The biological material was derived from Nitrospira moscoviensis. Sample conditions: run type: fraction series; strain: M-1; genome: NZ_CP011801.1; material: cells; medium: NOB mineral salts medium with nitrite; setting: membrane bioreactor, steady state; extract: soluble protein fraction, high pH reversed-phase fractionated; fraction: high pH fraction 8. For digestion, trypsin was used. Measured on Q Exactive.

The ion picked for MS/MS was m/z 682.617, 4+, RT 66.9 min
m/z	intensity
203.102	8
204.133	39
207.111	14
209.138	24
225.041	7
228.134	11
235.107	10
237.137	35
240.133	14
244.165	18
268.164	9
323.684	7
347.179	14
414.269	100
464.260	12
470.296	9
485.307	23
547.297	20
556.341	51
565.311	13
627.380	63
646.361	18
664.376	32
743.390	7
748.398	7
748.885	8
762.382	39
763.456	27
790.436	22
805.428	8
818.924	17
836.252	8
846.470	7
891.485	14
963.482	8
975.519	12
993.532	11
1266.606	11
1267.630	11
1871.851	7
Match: HVQVTVVTESGEKELVTTYAAAPIGK
P(correct): 0.99
Molecular formula: C121H199N31O40
Intensity explained: 88%
Bonds covered: 15 of 25
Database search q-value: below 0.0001
Protein match: Gamma-glutamylcyclotransferase (NITMOv2_1740, A0A0K2GB37)
Position in protein: 88-113
Protein's organism: Nitrospira moscoviensis
Measured neutral mass: 2726.439 Da
Residues the ladder does not order: H1-V2, Q3-V4, T8-E9, S10-E14, V16-T17, P23-I24, G25-K26
Matched peaks: 203.102 -> internal TT, 204.133 -> y2, 207.111 -> internal YA-CO, 209.138 -> a2, 228.134 -> internal VQ, 235.107 -> internal YA, 237.137 -> b2, 240.133 -> internal AAP, 268.164 -> internal PIG, 323.684 -> b6-H2O²⁺, 347.179 -> b3-H2O, 414.269 -> y4, 464.260 -> b4, 470.296 -> internal KELV, 485.307 -> y5, 547.297 -> b5-H2O, 556.341 -> y6, 565.311 -> b5, 627.380 -> y7, 646.361 -> b6-H2O, 664.376 -> b6, 748.398 -> b21³⁺, 762.382 -> b14²⁺, 763.456 -> b7, 790.436 -> y8, 818.924 -> b15²⁺, 846.470 -> b8-H2O, 891.485 -> y9, 975.519 -> b9-H2O, 993.532 -> b9